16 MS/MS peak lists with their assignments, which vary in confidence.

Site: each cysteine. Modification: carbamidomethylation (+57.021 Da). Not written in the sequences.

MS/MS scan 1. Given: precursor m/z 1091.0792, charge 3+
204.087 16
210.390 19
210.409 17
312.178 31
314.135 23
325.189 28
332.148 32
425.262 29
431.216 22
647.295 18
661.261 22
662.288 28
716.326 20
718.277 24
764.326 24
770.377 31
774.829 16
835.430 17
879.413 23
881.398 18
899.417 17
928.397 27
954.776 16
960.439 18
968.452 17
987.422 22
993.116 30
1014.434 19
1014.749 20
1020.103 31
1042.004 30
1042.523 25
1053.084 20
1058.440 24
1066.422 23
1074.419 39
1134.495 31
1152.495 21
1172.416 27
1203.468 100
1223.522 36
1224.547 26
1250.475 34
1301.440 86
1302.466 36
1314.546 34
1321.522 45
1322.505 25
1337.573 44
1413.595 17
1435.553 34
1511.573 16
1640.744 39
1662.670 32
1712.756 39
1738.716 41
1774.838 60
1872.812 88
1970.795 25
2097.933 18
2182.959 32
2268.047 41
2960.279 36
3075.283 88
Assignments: 312.178 y2; 425.262 y3; 770.377 y6; 899.417 y7; 1066.422 y8; 1970.795 y16; 332.148 b3; 431.216 b4; 647.295 b6; 1172.416 b10; 1301.440 b11; 1511.573 b13; 1738.716 b15; 881.398 y7-H2O; 968.452 y8-H3PO4; 1250.475 y10-H3PO4; 1321.522 y11-H3PO4; 661.261 y11-H3PO4²⁺; 1435.553 y12-H3PO4; 718.277 y12-H3PO4²⁺; 774.829 y13-H3PO4²⁺; 1662.670 y14-H3PO4; 1872.812 y16-H3PO4; 314.135 b3-H2O; 1074.419 b10-H3PO4; 1203.468 b11-H3PO4; 1413.595 b13-H3PO4; 764.326 b14-H3PO4²⁺; 1640.744 b15-H3PO4; 1058.440 precursor-H3PO4³⁺; 325.189 PLN internal
Proposed peptide: GHHVTDS[+79.9663]ENDEPLNLNAS[+79.9663]DS[+79.9663]ESEELHR [high]; GHHVT[+79.9663]DSENDEPLNLNAS[+79.9663]DS[+79.9663]ESEELHR [very low]
Error: -0.6 ppm
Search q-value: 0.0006
Species: Homo sapiens

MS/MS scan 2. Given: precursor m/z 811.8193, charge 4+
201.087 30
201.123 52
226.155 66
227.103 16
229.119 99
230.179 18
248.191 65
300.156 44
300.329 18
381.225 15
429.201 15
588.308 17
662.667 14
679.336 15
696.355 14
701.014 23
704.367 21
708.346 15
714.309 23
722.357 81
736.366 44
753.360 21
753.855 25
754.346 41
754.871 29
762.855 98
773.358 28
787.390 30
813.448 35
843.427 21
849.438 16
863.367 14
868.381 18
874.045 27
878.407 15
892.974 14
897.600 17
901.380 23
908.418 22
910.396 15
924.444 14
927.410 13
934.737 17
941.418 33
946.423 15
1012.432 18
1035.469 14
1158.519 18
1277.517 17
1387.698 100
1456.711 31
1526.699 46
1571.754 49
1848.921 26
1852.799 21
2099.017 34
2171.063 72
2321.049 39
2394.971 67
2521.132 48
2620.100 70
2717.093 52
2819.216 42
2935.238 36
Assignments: 381.225 y6²⁺; 588.308 y10²⁺; 1387.698 y12; 229.119 b2; 300.156 b3; 429.201 b4; 1456.711 y13-H3PO4; 1571.754 y14-H3PO4; 1852.799 y16-H3PO4; 201.123 a2
Proposed peptide: LDAEPKPCS[+79.9663]DTNS[+79.9663]DS[+79.9663]PDEGLDHNIHIK [low]; LDAEPKPCSDT[+79.9663]NS[+79.9663]DS[+79.9663]PDEGLDHNIHIK [very low]; LDAEPKPCS[+79.9663]DT[+79.9663]NSDS[+79.9663]PDEGLDHNIHIK [very low]
Species: Homo sapiens

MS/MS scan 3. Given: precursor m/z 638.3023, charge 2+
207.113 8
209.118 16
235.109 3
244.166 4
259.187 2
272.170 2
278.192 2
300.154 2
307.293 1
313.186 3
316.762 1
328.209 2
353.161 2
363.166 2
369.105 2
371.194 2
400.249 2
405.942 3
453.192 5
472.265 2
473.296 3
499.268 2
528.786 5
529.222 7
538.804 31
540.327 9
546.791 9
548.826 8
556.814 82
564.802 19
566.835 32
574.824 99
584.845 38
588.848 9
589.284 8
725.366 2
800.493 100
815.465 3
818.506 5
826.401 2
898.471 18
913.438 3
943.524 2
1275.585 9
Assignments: 244.166 y2; 725.366 y6; 826.401 y7; 913.438 y8; 235.109 b2; 363.166 b3; 313.186 y3-H3PO4; 815.465 y8-H3PO4; 943.524 y9-H3PO4; 472.265 y9-H3PO4²⁺; 207.113 a2
Proposed peptide: SFQSTSVKS[+79.9663]PK [moderate]; SFQSTS[+79.9663]VKSPK [very low]
Species: Homo sapiens

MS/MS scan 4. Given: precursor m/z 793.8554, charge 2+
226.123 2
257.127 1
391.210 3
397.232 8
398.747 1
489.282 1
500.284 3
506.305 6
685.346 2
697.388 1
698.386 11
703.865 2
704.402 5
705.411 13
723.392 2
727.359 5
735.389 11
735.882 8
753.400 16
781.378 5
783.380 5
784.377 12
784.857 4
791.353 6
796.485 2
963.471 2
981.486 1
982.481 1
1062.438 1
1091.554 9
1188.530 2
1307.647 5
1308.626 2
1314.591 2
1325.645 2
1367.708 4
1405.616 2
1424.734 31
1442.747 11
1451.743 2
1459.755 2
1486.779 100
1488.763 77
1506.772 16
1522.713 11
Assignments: 500.284 y4; 698.386 y6; 391.210 b3; 791.353 b7-H3PO4; 1314.591 b12-H3PO4; 784.857 precursor-H2O²⁺
Proposed peptide: FSRPSM[+15.9949]S[+79.9663]PTPLDR [moderate]; FSRPS[+79.9663]M[+15.9949]SPTPLDR [very low]

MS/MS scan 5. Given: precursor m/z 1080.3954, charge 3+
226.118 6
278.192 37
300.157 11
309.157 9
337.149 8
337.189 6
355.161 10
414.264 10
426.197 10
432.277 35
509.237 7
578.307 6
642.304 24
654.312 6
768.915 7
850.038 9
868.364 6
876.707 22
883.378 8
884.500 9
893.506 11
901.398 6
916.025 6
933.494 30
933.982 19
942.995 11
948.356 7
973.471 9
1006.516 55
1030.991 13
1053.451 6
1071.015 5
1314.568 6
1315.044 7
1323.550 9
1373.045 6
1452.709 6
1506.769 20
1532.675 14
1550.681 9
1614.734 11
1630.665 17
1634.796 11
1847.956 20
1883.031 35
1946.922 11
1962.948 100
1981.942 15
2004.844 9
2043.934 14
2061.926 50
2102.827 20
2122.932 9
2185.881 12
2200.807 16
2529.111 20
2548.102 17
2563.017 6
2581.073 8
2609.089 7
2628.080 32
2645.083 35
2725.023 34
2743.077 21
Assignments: 642.304 y5; 1006.516 y9; 300.157 b3; 654.312 b7; 578.307 y5-CH4SO; 1614.734 y15-H3PO4; 2102.827 y19-CH4SO
Proposed peptide: VAEPGAEAT[+79.9663]S[+79.9663]S[+79.9663]TGEESGS[+79.9663]EHPPAVPM[+15.9949]HNK [very low]; VAEPGAEAT[+79.9663]S[+79.9663]S[+79.9663]TGEES[+79.9663]GSEHPPAVPM[+15.9949]HNK [very low]; VAEPGAEATS[+79.9663]S[+79.9663]T[+79.9663]GEESGS[+79.9663]EHPPAVPM[+15.9949]HNK [very low]; VAEPGAEAT[+79.9663]S[+79.9663]ST[+79.9663]GEESGS[+79.9663]EHPPAVPM[+15.9949]HNK [very low]

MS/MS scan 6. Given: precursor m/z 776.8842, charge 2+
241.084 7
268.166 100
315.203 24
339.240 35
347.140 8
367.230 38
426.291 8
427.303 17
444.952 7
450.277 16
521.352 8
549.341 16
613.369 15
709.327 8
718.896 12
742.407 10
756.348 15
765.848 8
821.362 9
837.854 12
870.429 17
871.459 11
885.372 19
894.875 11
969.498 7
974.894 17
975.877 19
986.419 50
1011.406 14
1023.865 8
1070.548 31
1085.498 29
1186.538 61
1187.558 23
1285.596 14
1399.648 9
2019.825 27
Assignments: 315.203 y3; 885.372 y8; 986.419 y9; 1085.498 y10; 1186.538 y11; 1285.596 y12; 268.166 b3; 367.230 b4; 549.341 b6-H2O; 339.240 a4
Proposed peptide: PGLVTVTSSQST[+79.9663]PAK [low]; PGLVTVTSSQS[+79.9663]TPAK [very low]; PGLVTVTSS[+79.9663]QSTPAK [very low]; PGLVTVTS[+79.9663]SQSTPAK [very low]
Species: Homo sapiens

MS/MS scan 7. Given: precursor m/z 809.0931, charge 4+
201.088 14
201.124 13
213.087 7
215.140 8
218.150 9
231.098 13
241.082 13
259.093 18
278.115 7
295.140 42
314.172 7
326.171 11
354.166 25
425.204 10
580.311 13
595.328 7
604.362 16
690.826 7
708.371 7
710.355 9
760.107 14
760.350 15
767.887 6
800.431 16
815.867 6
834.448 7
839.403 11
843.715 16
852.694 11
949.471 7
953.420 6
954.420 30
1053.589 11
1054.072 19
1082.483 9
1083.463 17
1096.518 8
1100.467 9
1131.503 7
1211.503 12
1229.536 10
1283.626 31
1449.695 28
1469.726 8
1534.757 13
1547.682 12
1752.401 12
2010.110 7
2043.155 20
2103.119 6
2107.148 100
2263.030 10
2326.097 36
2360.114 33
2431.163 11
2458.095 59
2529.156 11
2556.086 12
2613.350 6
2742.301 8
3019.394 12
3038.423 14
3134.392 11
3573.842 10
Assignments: 218.150 y2; 800.431 y7; 1283.626 y12; 1547.682 y14; 2556.086 y23; 852.694 y23³⁺; 201.124 y2-NH3; 1449.695 y14-H3PO4; 815.867 y15-H3PO4²⁺; 1131.503 y21-H3PO4²⁺; 2458.095 y23-H3PO4; 2529.156 y24-H3PO4; 295.140 b3-H3PO4; 580.311 b6-H3PO4
Proposed peptide: S[+79.9663]PQTLAPVGEDAMKT[+79.9663]PS[+79.9663]PAAEDAREPEAK [high]
Error: -0.1 ppm
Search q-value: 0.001
Species: Homo sapiens

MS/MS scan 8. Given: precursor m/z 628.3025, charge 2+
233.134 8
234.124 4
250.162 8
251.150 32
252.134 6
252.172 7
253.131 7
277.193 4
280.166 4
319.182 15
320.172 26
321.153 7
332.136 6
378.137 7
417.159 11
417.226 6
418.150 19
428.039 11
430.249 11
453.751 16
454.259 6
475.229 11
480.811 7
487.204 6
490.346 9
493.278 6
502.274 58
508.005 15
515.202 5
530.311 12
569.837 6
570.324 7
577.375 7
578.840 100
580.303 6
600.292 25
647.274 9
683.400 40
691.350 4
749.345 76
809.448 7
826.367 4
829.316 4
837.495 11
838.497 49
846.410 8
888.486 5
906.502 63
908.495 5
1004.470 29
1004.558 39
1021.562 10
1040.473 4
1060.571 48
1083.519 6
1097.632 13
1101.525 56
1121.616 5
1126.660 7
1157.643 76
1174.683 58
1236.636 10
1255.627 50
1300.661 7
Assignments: 430.249 y3; 683.400 y5; 1004.470 y8; 1101.525 y9; 252.134 b3; 826.367 b8; 809.448 y7-H3PO4; 906.502 y8-H3PO4; 453.751 y8-H3PO4²⁺; 1083.519 y9-H2O; 502.274 y9-H3PO4²⁺; 1060.571 y10-H3PO4; 234.124 b3-H2O; 475.229 b6-H3PO4
Proposed peptide: PGPPGS[+79.9663]PRPWK [very high]
Error: -0.5 ppm
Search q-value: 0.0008
Species: Homo sapiens

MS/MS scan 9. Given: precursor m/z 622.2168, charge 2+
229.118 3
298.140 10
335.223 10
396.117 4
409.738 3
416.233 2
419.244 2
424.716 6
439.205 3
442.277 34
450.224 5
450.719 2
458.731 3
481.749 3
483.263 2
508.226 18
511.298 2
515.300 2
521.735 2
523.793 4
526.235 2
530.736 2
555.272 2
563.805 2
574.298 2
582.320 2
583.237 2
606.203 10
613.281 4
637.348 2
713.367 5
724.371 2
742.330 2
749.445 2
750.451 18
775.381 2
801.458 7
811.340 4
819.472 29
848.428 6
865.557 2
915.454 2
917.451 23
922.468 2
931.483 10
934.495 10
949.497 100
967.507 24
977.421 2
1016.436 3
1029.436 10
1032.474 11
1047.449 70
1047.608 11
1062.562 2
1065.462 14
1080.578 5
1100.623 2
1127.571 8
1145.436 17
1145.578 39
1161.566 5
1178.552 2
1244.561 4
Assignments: 442.277 y4; 511.298 y5-H3PO4
Proposed peptide: S[+79.9663]RSGS[+79.9663]S[+79.9663]PGLR [very low]; S[+79.9663]RS[+79.9663]GSS[+79.9663]PGLR [very low]; SRS[+79.9663]GS[+79.9663]S[+79.9663]PGLR [very low]

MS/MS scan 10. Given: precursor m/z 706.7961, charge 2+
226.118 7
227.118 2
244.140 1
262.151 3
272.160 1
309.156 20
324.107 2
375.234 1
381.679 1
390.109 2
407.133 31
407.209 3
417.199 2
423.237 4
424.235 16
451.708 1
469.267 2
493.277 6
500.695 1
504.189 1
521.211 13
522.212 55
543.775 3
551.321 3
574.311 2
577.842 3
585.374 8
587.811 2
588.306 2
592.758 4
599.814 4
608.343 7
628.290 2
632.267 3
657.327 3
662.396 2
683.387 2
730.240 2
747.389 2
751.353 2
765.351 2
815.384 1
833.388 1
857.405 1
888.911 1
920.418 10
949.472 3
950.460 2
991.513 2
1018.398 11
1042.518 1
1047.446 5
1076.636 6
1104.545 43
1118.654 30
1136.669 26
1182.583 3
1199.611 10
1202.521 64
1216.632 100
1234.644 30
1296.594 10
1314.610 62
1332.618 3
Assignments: 262.151 y2; 375.234 y3; 585.374 y5; 324.107 b2; 244.140 y2-H2O; 991.513 y8-H3PO4; 574.311 y9-H3PO4²⁺; 730.240 b5-H3PO4
Proposed peptide: S[+79.9663]RS[+79.9663]RT[+79.9663]PLISR [high]
Error: +0.1 ppm
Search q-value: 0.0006
Species: Homo sapiens

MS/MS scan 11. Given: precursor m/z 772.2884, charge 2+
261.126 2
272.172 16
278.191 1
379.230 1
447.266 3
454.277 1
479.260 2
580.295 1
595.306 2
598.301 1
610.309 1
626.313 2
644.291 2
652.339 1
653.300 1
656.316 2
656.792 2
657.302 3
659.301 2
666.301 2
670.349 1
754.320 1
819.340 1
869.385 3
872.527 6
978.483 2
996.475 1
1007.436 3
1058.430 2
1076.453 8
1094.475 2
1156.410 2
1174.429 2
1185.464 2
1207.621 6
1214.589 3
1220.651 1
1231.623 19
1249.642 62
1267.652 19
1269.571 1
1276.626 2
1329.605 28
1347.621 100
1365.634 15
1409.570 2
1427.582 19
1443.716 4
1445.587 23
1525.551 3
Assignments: 272.172 y2; 454.277 y4-H3PO4; 670.349 y6-H3PO4; 1007.436 b8-H3PO4; 1174.429 b9-H3PO4
Proposed peptide: ES[+79.9663]RRS[+79.9663]ESLS[+79.9663]PR [low]; ES[+79.9663]RRSES[+79.9663]LS[+79.9663]PR [very low]; ESRRS[+79.9663]ES[+79.9663]LS[+79.9663]PR [very low]
Species: Homo sapiens

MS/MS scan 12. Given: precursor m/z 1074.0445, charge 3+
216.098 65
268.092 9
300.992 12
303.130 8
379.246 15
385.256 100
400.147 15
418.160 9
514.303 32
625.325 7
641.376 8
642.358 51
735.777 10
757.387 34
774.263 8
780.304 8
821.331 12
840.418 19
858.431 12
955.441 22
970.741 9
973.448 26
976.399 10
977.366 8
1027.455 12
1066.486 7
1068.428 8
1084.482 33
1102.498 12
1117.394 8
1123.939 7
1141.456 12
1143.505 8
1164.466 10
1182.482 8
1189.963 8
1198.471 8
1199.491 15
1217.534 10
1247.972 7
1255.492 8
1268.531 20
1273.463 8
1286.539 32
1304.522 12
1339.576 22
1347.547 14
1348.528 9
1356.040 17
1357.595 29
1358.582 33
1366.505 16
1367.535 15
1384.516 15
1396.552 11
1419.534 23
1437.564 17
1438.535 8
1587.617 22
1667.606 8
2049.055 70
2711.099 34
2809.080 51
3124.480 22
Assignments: 385.256 y3; 514.303 y4; 642.358 y5; 757.387 y6; 858.431 y7; 973.448 y8; 1102.498 y9; 1217.534 y10; 1384.516 y11; 216.098 b2; 303.130 b3; 418.160 b4; 1141.456 b10; 625.325 y5-NH3; 840.418 y7-H2O; 955.441 y8-H2O; 1084.482 y9-H2O; 1286.539 y11-H3PO4; 1366.505 y11-H2O; 1357.595 y12-H3PO4; 1437.564 y12-H2O; 1438.535 y12-NH3; 1117.394 y18-H3PO4²⁺; 400.147 b4-H2O; 1667.606 b14-H3PO4
Proposed peptide: SQSDLDDQHDY[+79.9663]DS[+79.9663]VAS[+79.9663]DEDTDQEPLR [high]
Error: +0.0 ppm
Species: Homo sapiens

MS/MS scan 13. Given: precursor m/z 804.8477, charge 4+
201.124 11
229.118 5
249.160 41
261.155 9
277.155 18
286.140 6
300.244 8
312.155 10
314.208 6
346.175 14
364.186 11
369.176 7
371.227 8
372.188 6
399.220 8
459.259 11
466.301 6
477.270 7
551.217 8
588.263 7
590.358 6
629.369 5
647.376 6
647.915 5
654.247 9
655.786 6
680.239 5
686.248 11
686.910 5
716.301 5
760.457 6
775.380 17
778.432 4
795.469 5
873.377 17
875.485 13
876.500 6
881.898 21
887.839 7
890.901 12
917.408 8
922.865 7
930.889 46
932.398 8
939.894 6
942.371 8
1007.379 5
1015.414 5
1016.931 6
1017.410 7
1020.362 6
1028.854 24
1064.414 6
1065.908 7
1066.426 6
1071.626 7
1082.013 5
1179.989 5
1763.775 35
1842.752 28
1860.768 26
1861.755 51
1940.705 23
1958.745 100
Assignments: 261.155 y2; 775.380 y6; 942.371 y7; 655.786 y10²⁺; 1028.854 y16²⁺; 686.248 y16³⁺; 277.155 b2; 364.186 b3; 477.270 b4; 590.358 b5; 647.376 b6; 760.457 b7; 875.485 b8; 372.188 y3-H2O; 887.839 y14-H3PO4²⁺; 1958.745 y16-H3PO4; 1020.362 y16-NH3²⁺; 1015.414 y17-H3PO4²⁺; 1065.908 y18-H3PO4²⁺; 1179.989 y20-H3PO4²⁺; 346.175 b3-H2O; 459.259 b4-H2O; 629.369 b6-H2O; 1071.626 b10-H2O; 249.160 a2; 201.124 SL internal; 229.118 ID internal; 286.140 GID internal; 314.208 SLL internal; 371.227 SLLG internal
Proposed peptide: LYSLLGIDLTAPSNNS[+79.9663]S[+79.9663]PRDS[+79.9663]PCKENK [moderate]; LYSLLGIDLTAPS[+79.9663]NNSS[+79.9663]PRDS[+79.9663]PCKENK [very low]
Species: Homo sapiens

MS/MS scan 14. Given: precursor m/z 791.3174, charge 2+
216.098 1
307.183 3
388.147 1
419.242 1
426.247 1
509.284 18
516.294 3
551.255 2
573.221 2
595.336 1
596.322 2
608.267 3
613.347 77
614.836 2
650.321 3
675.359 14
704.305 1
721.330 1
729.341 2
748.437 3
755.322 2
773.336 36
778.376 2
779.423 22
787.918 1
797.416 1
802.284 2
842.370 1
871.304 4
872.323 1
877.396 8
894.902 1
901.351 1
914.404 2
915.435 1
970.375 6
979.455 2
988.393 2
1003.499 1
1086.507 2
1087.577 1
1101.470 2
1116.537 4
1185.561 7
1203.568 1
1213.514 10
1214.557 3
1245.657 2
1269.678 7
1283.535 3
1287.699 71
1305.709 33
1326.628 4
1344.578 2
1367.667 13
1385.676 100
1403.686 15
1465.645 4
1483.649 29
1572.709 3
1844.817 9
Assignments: 419.242 y3; 516.294 y4; 613.347 y5; 877.396 y7; 802.284 b6; 596.322 y5-NH3; 779.423 y7-H3PO4; 1116.537 y9-H3PO4; 1203.568 y10-H3PO4; 1283.535 y10-H2O; 426.247 b4-H3PO4; 704.305 b6-H3PO4; 871.304 b7-H3PO4
Proposed peptide: S[+79.9663]LSRT[+79.9663]PS[+79.9663]PPPFR [moderate]; SLS[+79.9663]RT[+79.9663]PS[+79.9663]PPPFR [very low]
Species: Homo sapiens

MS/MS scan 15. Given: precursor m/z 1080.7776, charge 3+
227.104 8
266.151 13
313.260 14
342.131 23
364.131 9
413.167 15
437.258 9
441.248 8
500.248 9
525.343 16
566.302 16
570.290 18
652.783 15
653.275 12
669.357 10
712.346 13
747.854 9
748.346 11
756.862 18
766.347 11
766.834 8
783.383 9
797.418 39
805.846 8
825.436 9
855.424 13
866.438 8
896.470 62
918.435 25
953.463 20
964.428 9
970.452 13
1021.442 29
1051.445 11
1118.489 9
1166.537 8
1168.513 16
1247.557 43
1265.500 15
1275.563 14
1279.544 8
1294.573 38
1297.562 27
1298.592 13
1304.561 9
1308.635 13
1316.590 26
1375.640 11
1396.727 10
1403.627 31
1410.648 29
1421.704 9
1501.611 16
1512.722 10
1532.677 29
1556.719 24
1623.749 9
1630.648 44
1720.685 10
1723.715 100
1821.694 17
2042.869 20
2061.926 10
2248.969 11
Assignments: 500.248 y4; 797.418 y7; 964.428 y8; 1051.445 y9; 1247.557 y11; 805.846 y14²⁺; 1501.611 b14; 1630.648 b15; 866.438 y8-H3PO4; 953.463 y9-H3PO4; 1316.590 y12-H3PO4; 1512.722 y14-H3PO4; 756.862 y14-H3PO4²⁺; 1021.442 b10-H3PO4; 1118.489 b11-H3PO4; 1304.561 b13-H3PO4; 652.783 b13-H3PO4²⁺; 1403.627 b14-H3PO4; 1532.677 b15-H3PO4; 766.834 b15-H3PO4²⁺; 1265.500 b24-H3PO4²⁺; 364.131 PVS[+79.9663] internal
Proposed peptide: S[+79.9663]LGYHGSSYSPEGVEPVS[+79.9663]PVSS[+79.9663]PSLTHDK [moderate]; SLGYHGSSYS[+79.9663]PEGVEPVS[+79.9663]PVSS[+79.9663]PSLTHDK [very low]

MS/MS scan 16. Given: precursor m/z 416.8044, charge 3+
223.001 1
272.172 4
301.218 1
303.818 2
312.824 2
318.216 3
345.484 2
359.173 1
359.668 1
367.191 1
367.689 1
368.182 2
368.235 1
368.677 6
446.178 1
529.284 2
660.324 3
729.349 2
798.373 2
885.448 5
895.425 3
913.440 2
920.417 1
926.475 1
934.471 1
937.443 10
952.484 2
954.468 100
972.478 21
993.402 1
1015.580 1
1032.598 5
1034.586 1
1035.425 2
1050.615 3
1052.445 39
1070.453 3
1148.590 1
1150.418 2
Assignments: 529.284 y4-H3PO4; 660.324 y5-H3PO4
Proposed peptide: S[+79.9663]RS[+79.9663]MS[+79.9663]RER [high]
Error: -0.5 ppm
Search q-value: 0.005
Species: Homo sapiens

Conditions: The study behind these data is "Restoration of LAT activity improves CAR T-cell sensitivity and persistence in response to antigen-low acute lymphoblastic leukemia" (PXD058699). The sample derives from Homo sapiens. Peptides were generated by digestion with trypsin. Instrument for these spectra: Q Exactive HF-X. Peaks come from MaxQuant's processed lists, in which most multiply charged fragments are given as 1+.